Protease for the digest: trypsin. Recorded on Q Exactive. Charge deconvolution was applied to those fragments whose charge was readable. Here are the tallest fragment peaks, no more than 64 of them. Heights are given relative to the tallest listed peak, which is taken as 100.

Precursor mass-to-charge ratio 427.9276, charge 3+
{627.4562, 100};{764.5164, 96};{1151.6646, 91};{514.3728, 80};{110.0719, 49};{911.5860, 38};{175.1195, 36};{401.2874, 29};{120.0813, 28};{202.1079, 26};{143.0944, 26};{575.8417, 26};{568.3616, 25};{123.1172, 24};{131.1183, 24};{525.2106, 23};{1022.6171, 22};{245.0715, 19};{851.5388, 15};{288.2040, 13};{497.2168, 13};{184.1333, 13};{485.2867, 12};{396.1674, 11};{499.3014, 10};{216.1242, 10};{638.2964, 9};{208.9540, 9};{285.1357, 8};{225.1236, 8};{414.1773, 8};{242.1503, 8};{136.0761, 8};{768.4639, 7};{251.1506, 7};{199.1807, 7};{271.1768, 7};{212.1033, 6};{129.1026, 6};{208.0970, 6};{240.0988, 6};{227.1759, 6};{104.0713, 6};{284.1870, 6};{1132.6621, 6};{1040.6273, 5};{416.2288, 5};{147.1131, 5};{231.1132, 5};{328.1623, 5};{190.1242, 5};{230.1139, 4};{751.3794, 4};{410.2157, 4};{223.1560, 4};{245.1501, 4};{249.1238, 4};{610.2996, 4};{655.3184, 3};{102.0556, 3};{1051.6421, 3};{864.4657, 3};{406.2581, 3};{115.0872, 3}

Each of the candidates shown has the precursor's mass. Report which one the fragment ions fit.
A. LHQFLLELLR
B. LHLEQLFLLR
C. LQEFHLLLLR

Answer: C
The number of matched b and y ions is 4 for A, 4 for B and 11 for C.

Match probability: 99%
Explained peaks: 627.4562 (y5) | 764.5164 (y6) | 1151.6646 (y9-NH3) | 514.3728 (y4) | 110.0719 (H immonium) | 911.5860 (y7) | 175.1195 (y1) | 401.2874 (y3) | 120.0813 (F immonium) | 575.8417 (y9-H2O^2) | 1022.6171 (y8-H2O) | 288.2040 (y2) | 396.1674 (EFH-H2O internal) | 638.2964 (b5-NH3) | 285.1357 (FH internal) | 225.1236 (b2-NH3) | 414.1773 (EFH internal) | 242.1503 (b2) | 251.1506 (HL internal) | 199.1807 (LL-CO internal) | 271.1768 (y2-NH3) | 227.1759 (LL internal) | 1040.6273 (y8) | 328.1623 (b5^2) | 751.3794 (b6-NH3) | 223.1560 (HL-CO internal) | 655.3184 (b5) | 102.0556 (E immonium) | 864.4657 (b7-NH3)